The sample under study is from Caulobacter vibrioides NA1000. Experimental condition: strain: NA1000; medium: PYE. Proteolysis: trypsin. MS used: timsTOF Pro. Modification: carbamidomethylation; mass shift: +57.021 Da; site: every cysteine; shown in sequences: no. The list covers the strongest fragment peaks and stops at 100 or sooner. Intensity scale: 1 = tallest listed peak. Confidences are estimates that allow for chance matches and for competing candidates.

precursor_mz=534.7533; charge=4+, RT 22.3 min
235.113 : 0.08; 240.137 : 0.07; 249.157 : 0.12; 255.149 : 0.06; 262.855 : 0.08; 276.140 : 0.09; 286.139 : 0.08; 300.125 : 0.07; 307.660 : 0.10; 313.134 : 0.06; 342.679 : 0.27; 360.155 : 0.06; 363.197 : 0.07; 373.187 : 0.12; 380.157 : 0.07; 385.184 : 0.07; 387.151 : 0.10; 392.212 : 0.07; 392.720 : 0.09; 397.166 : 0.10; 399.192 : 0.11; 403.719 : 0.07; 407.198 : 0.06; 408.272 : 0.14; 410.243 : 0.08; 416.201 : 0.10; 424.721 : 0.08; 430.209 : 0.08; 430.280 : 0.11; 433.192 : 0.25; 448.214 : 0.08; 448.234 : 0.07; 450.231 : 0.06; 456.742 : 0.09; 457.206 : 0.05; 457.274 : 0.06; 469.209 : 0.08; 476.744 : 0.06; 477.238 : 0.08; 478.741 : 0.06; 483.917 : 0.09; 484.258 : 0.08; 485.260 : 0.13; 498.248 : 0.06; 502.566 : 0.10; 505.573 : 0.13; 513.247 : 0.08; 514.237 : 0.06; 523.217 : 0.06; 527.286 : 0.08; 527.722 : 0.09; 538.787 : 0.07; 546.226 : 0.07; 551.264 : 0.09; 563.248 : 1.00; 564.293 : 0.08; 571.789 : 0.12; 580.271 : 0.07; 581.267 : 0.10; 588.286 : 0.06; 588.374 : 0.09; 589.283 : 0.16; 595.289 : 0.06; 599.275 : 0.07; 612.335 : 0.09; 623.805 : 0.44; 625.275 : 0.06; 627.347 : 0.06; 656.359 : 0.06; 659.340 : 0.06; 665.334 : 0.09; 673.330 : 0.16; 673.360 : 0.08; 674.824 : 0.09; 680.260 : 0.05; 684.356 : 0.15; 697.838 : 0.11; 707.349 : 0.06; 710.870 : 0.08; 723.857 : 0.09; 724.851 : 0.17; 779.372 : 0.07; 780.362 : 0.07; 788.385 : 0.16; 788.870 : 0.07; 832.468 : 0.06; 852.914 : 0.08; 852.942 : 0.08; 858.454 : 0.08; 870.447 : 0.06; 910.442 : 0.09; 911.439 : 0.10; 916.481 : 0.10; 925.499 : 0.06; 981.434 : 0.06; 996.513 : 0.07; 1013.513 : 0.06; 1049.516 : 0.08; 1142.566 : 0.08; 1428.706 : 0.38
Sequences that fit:
  GDKFDPHLHQAVTEQPSTE	firm, 99%
Mods: none; Molecular formula: C92H138N26O33; Mass error: -3.7 ppm; Matched intensity: 34%; Organism: Caulobacter vibrioides; Neutral mass: 2134.984 Da; Order not shown by the fragments: G1-F4, P6-L8, H9-Q10, P16-E19
What each peak is: 563.248 is b5; 623.805 is b11++; 1428.706 is b13-H2O; 433.192 is y4; 673.330 is b12++; 788.385 is b14++; 684.356 is PHLHQA internal; 485.260 is PHLH internal; 416.201 is b11+++; 911.439 is b8 isotope; 723.857 is b13++; 910.442 is b8; 286.139 is PST internal; 430.209 is b4-H2O; 448.214 is b4; 779.372 is b14-H2O++; 546.226 is b5-NH3; 588.286 is b10++; 360.155 is FDP internal